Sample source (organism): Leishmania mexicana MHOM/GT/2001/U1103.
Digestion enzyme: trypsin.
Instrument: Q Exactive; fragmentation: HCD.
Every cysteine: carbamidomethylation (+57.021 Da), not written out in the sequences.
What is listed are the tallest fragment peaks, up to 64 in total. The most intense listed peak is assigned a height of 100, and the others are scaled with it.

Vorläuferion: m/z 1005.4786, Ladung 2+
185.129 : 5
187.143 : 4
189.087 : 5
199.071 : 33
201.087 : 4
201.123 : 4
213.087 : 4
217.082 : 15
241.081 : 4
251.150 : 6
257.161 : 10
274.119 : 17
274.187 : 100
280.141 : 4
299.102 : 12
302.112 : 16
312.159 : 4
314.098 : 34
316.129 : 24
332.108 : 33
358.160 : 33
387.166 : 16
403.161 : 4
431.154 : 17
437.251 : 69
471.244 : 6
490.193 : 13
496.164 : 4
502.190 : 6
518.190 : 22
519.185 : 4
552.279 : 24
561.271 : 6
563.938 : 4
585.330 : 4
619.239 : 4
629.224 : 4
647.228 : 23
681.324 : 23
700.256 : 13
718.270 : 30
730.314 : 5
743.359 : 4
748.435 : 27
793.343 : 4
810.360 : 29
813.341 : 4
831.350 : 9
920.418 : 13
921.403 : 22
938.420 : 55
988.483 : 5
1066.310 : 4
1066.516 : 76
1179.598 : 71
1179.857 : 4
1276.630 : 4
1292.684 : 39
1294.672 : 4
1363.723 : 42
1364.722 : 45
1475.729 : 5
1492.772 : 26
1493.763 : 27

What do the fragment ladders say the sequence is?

At charge 2+, a precursor m/z of 1005.4786 gives a neutral mass of 2008.943 Da.

y ions read from the C-terminal end; the starting point is water plus a proton (19.018):
y2 274.187: +255.169 = tentatively R + V, order unknown
y3 437.251: +163.064 = Y
y4 552.279: +115.028 = D
y5 681.324: +129.045 = E
y6 810.360: +129.036 = E
y7 938.420: +128.060 = Q
y8 1066.516: +128.096 = K
y9 1179.598: +113.082 = L/I
y10 1292.684: +113.086 = L/I
y11 1363.723: +71.039 = A
y12 1492.772: +129.049 = E
From the final y ion to the whole peptide (MH+): 517.18 = unidentified residues

b ladder, starting at 1.007 for a proton, read from the N-terminus:
b2 217.082: +216.075 = tentatively D + T, or E + S, order unknown
b3 332.108: +115.026 = D
b4 518.190: +186.082 = W
b5 647.228: +129.038 = E
b6 718.270: +71.042 = A
b7 831.350: +113.080 = L/I

The steps fix <216.075>DWEALLKQEEDY<255.169>, where a mass stands for residues that they leave open. L = Leu or Ile.

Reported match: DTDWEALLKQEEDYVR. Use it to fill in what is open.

DT accounts for the 216.075 gap (calc. 216.075).
VR accounts for the 255.169 gap (calc. 255.170).
The peptide's calculated mass is 2008.938 Da.

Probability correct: 99%
Matched peaks: 185.13 [int AL]; 189.09 [a2]; 199.07 [b2-H2O]; 201.09 [int EA]; 217.08 [b2]; 257.16 [y2-NH3]; 274.12 [int DW-CO]; 274.19 [y2]; 302.11 [int DW]; 314.10 [b3-H2O]; 316.13 [int WE]; 332.11 [b3]; 387.17 [int WEA]; 403.16 [int TDW]; 431.15 [int DWE]; 437.25 [y3]; 490.19 [a4]; 502.19 [int DWEA]; 518.19 [b4]; 552.28 [y4]; 619.24 [a5]; 629.22 [b5-H2O]; 647.23 [b5]; 681.32 [y5]; 700.26 [b6-H2O]; 718.27 [b6]; 793.34 [y6-NH3]; 810.36 [y6]; 813.34 [b7-H2O]; 831.35 [b7]; 920.42 [y7-H2O]; 921.40 [y7-NH3]; 938.42 [y7]; 1066.52 [y8]; 1179.60 [y9]; 1292.68 [y10]; 1363.72 [y11]; 1364.72 [y11 M+1]; 1475.73 [y12-NH3]; 1492.77 [y12]; 1493.76 [y12 M+1]